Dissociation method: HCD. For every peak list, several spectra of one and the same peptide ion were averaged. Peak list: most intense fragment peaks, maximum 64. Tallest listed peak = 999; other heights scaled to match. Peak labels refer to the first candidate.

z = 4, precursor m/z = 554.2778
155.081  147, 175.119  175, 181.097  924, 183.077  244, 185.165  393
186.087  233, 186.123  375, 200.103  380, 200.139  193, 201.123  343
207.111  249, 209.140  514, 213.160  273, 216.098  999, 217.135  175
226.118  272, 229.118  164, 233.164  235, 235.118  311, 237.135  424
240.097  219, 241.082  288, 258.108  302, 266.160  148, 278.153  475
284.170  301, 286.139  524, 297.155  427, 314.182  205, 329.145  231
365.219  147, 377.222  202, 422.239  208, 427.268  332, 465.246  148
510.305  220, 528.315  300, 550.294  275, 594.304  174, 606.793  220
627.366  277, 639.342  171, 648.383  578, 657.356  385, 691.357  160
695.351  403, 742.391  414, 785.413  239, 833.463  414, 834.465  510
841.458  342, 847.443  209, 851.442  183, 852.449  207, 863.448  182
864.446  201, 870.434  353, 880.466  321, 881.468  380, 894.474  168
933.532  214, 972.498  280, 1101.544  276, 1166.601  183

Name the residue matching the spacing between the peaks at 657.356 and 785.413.
The difference is 128.057, which corresponds to glutamine (Q), residue mass 128.059.

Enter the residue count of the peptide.
Number of residues: 19.

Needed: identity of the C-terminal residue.
Lysine (K)

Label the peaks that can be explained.
278.15 y(2) +MK | 377.22 y(3) +V | 627.37 y(5) +HL | 742.39 y(6) +D | 841.46 y(7) +V | 972.50 y(8) +M | 1101.54 y(9) +E | 186.09 b(2) +[+57.0215]-AG | 314.18 b(3) +K | 427.27 b(4) +I | 528.32 b(5) +T | 657.36 b(6) +E | 785.41 b(7) +Q | 606.79 y(10)-NH3 2+ | 297.16 b(3)-NH3 | 510.31 b(5)-H2O | 639.34 b(6)-H2O | 329.15 int(QEA) | 465.25 int(VDHL)

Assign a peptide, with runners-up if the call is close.
[+57.0215]-AGKITEQEAQEMVDHLVMK
Reliability: fairly high
Runners-up: -